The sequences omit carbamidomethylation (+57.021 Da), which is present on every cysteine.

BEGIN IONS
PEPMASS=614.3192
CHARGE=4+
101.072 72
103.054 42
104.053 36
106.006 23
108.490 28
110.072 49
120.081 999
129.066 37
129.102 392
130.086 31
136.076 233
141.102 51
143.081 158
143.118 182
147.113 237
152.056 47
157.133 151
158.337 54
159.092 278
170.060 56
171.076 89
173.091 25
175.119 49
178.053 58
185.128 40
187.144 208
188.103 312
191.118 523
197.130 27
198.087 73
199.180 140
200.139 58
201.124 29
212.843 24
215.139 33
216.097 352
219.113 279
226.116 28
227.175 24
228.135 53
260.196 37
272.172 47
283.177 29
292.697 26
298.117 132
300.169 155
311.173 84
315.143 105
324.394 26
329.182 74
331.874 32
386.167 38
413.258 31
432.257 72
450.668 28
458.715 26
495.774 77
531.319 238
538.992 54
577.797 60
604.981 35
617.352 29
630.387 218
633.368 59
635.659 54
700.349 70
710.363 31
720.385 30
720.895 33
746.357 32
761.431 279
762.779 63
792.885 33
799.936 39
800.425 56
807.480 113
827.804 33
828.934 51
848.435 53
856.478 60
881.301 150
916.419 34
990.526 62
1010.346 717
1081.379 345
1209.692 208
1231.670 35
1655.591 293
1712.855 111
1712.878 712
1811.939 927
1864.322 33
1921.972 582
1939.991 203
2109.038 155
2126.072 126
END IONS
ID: NTLWQVGTDHAGIATQMVVERK (confident, 99%)
Molecular formula: C106H172N32O33S | Calculated mass: 2453.2485 Da | Error: -0.3 ppm | Explained intensity: 51% | Bond coverage: 13 of 21 | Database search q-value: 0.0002 | Protein: Valine--tRNA ligase (valS, Q8XCB3) | Residues: 72-93 | Order not shown by the fragments: N1-T2, G7-D9, H10-A11, G12-A14, T15-Q16, E20-R21
Labelled peaks: 1811.939 -> y17, 1712.878 -> y16, 1921.972 -> y18-H2O, 129.102 -> y1-H2O, 216.097 -> b2, 188.103 -> a2, 761.431 -> y6, 159.092 -> imm(W), 531.319 -> y4, 147.113 -> y1, 630.387 -> y5, 187.144 -> int(TL-CO), 1939.991 -> y18, 300.169 -> int(LW), 2109.038 -> y19-NH3, 157.133 -> int(IA-CO), 2126.072 -> y19, 315.143 -> int(WQ), 311.173 -> b3-H2O, 495.774 -> y8++, 329.182 -> b3, 198.087 -> b2-H2O, 432.257 -> y3, 101.072 -> imm(Q), 990.526 -> y8, 200.139 -> int(QV-CO), 228.135 -> int(QV), 848.435 -> y16-NH3++, 110.072 -> imm(H), 185.128 -> int(IA), 129.066 -> int(AG), 104.053 -> imm(M), 1231.670 -> y11, 215.139 -> int(TL), 130.086 -> y1-NH3, 720.385 -> y13++, 197.130 -> int(TL-H2O), 173.091 -> int(AT)

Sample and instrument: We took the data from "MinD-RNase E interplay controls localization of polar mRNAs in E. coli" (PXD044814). Sample source (organism): Escherichia coli. Conditions of this sample: strain: chi1488 (minicell-producing); material: minicells (cell poles); extract: anti-GFP pull-down of MS2-GFP-bound RNA, on-bead tryptic digest. The peptides result from digestion with trypsin. Data were collected on Q Exactive Plus. The software merged each recognised isotope cluster into one peak at charge 1.